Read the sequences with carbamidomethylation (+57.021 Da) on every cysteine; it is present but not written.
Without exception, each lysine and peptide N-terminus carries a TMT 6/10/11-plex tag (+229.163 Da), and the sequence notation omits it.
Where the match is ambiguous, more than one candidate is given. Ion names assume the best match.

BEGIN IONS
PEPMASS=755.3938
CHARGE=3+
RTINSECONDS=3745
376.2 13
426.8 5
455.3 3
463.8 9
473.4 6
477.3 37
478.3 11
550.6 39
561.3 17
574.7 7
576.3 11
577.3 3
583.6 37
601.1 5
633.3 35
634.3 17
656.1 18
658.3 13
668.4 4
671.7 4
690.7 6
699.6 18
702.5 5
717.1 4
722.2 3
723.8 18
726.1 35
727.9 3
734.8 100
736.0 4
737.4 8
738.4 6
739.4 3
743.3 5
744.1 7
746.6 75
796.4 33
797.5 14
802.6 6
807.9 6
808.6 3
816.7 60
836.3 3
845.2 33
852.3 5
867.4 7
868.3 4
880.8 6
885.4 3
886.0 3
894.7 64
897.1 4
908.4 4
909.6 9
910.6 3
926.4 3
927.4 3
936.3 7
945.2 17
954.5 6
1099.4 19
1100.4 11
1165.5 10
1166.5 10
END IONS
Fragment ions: y1 376.2, b6^2 426.8, b7^2 455.3, y2 477.3, y2 isotope 478.3, b8^2 550.6, y3 576.3, y3 isotope 577.3, y9^2 583.6, y4 633.3, y4 isotope 634.3, b10^2 656.1, b11^2 699.6, b12^2 734.8, y5 796.4, y5 isotope 797.5, b13^2 816.7, b14^2 845.2, b6 852.3, y6 867.4, y6 isotope 868.3, b15^2 894.7, b16^2 945.2, y7 954.5, b8 1099.4, b8 isotope 1100.4, y9 1165.5
Suggested sequence: GVHAEEGW(kyn)PNSAYGVTK
Reliability: probable
Next best: none close
Modified residues: oxidation to kynurenine on W8 | Formula: C95[13C]8H156N24[15N]2O31 | Calculated monoisotopic mass: 2263.1639 Da | Error: -1.9 ppm | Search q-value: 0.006 | Protein match: Carbonyl reductase [NADPH] 1 (Cbr1, P48758) | Position in protein: 182-198

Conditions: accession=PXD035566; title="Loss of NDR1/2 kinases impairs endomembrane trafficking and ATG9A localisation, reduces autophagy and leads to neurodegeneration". In terms of species, the sample is from Mus musculus. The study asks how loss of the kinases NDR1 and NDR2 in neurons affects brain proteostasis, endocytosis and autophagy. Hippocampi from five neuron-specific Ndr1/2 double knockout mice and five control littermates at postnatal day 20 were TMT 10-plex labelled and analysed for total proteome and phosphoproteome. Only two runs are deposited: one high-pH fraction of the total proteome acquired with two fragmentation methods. Experimental condition: strain: C57BL/6J background; material: hippocampus; time: postnatal day 20; extract: total proteome (phospho-enrichment flow-through), high-pH reversed-phase fraction; tmt mix: 5 control and 5 Ndr1/2 double knockout hippocampi; fraction: high-pH fraction 4. The protease here was trypsin. The measurements used Orbitrap Eclipse as the mass spectrometer and CID for fragmentation. Fragment masses are of low resolution, good to about 0.5 m/z.